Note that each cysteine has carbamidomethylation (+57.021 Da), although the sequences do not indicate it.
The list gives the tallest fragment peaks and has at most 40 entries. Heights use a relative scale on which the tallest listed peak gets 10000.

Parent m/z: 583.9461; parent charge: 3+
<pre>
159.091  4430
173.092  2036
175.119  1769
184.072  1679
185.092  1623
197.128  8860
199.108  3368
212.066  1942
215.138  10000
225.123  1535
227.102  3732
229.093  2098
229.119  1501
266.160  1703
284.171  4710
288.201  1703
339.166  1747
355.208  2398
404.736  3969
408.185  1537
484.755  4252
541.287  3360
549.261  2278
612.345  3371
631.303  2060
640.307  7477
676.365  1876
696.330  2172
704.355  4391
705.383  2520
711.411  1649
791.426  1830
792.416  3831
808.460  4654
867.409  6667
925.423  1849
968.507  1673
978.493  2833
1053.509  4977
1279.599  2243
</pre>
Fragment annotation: 284.17 (y2), 355.21 (y3), 541.29 (y4), 704.36 (y5), 867.41 (y6), 1053.51 (y8), 1279.60 (y10), 640.31 (y10(2+)), 266.16 (y2-H2O), 631.30 (y10-H2O(2+)), 225.12 (b2-H2O), 339.17 (b3-H2O), 215.14 (a2), 199.11 (internal-PE-CO), 227.10 (internal-PE), 229.09 (internal-NN), 159.09 (imm(W))
Hits:
1. EINNPESVYYWAHK (99%)
Modified residues: none; Elemental formula: C81H112N20O24; Precursor error: +0.4 ppm; Bond coverage: 7 of 13

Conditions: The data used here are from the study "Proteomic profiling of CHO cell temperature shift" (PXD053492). The analysed material came from Cricetulus griseus. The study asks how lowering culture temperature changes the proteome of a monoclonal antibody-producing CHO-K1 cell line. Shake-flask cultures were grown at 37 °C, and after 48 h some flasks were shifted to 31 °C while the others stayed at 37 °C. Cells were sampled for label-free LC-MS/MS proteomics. The sample: strain: CHO-K1 (monoclonal antibody producing); material: cells; medium: SFM-II; treatment: temperature shift to 31 °C. Digestion: trypsin. Acquisition: HCD on Orbitrap Eclipse.